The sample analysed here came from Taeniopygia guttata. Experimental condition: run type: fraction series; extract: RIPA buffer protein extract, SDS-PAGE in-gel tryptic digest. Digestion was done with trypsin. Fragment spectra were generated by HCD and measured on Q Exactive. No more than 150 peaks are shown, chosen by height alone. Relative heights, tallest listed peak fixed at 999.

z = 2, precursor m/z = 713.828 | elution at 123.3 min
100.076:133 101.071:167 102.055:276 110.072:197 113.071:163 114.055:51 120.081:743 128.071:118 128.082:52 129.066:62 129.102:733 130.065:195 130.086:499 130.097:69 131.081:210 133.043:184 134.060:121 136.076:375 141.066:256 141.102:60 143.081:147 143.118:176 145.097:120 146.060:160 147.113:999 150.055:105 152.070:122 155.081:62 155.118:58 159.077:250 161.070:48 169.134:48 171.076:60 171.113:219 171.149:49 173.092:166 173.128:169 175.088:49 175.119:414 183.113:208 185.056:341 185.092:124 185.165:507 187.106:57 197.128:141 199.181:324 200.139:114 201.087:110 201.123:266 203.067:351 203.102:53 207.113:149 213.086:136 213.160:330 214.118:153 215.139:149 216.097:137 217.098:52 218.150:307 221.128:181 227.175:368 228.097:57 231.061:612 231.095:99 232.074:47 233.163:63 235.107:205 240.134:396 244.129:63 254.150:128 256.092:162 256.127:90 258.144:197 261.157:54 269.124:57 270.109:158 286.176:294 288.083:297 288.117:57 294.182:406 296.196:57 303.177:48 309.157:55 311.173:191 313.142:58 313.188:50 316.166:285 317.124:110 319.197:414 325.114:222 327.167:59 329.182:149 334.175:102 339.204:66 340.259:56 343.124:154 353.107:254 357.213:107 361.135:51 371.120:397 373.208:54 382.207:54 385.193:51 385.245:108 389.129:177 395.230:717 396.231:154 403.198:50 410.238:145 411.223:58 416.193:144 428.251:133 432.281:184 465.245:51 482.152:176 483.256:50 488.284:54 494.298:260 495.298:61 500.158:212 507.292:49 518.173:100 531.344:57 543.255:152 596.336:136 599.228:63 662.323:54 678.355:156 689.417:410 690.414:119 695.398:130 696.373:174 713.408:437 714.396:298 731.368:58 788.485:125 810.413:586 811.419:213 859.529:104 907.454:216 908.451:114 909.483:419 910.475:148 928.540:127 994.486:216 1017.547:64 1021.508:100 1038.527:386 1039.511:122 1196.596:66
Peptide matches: {"DDGTEVNW[+15.9949]VTFK": "very likely"}
Modified residues: oxidation on W8; Source protein: Coactosin-like protein (COTL1, A0A674HIF9); Taxon: Taeniopygia guttata; Neutral mass: 1425.641 Da; Order taken from the database: none
Peak labels: 147.113 y1, 120.081 imm F, 129.102 y1-H2O, 395.230 y3, 231.061 b2, 810.413 y6, 130.086 y1-NH3, 909.483 y7, 294.182 y2, 371.120 b4-H2O, 1038.527 y8, 203.067 a2, 288.083 b3, 102.055 imm E, 494.298 y4, 811.419 y6 13C, 500.158 b5-H2O, 389.129 b4, 696.373 y5, 270.109 internal-GTE-H2O, 678.355 y5-H2O, 396.231 y3 13C, 416.193 internal-VNW[+15.9949], 518.173 b5, 1021.508 y8-NH3, 1196.596 y10, 599.228 b6-H2O, 495.298 y4 13C, 288.117 internal-GTE, 361.135 a4, 403.198 internal-W[+15.9949]VT